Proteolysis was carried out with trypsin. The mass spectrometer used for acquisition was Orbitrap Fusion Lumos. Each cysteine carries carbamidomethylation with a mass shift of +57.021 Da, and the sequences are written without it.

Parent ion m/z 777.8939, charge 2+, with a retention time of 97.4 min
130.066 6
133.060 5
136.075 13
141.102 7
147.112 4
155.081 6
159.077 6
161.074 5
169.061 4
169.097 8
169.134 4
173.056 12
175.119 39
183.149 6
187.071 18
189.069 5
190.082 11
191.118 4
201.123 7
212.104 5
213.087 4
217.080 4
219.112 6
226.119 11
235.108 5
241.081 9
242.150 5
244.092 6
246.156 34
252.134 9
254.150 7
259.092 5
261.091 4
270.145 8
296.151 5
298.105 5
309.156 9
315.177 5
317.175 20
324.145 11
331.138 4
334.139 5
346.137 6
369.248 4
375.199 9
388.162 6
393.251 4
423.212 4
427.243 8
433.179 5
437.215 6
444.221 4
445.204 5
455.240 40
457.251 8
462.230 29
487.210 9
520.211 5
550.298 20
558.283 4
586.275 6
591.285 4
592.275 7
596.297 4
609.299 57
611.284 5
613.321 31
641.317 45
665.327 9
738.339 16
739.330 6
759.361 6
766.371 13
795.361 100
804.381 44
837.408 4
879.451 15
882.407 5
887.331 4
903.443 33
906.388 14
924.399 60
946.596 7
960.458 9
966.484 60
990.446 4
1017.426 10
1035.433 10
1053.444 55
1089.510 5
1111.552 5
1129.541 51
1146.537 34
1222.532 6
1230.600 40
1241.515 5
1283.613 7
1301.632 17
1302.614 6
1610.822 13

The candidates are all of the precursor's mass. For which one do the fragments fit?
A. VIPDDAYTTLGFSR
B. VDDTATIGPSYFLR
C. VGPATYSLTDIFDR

C. How many b and y ions match? 1 for A, 2 for B and 11 for C.

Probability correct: 99%
Annotated peaks: 175.119 y1, 437.215 y3, 550.298 y4, 665.327 y5, 766.371 y6, 879.451 y7, 966.484 y8, 1129.541 y9, 1230.600 y10, 1301.632 y11, 254.150 b3, 1111.552 y9-H2O, 1283.613 y11-H2O, 226.119 internal-GPA, 252.134 internal-PAT-H2O, 270.145 internal-PAT, 136.075 imm. Y
Probably co-isolated: AFVHWYVGEGMEEGEFSEAR (3+), giving 219.112 b2, 246.156 y2, 375.199 y3, 455.240 b4, 462.230 y4, 609.299 y5, 641.317 b5, 738.339 y6, 795.361 y7, 804.381 b6, 924.399 y8, 1053.444 y9, 1089.510 b9, 1146.537 b10, 1241.515 y11